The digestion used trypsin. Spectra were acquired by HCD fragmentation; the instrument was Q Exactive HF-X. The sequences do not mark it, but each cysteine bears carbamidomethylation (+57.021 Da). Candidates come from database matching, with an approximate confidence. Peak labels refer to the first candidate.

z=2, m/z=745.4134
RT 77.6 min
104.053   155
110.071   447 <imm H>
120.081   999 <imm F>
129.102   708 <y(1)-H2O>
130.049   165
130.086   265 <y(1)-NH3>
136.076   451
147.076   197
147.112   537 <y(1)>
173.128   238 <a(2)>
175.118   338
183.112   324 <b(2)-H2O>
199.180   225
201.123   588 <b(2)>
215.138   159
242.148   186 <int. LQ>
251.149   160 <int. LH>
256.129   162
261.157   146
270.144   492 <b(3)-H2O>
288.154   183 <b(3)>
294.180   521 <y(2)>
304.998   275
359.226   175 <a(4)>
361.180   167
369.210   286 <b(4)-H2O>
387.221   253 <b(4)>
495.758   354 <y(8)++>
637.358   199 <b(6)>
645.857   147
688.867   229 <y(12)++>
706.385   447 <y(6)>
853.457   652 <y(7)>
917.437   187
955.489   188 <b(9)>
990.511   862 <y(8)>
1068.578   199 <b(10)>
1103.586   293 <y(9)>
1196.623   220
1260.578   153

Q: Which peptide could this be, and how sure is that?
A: {"ISSVLHFGNLQFK": "99%"}

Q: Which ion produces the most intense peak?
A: The ion observed at m/z 120.081 is imm F. It represents the immonium ion of phenylalanine.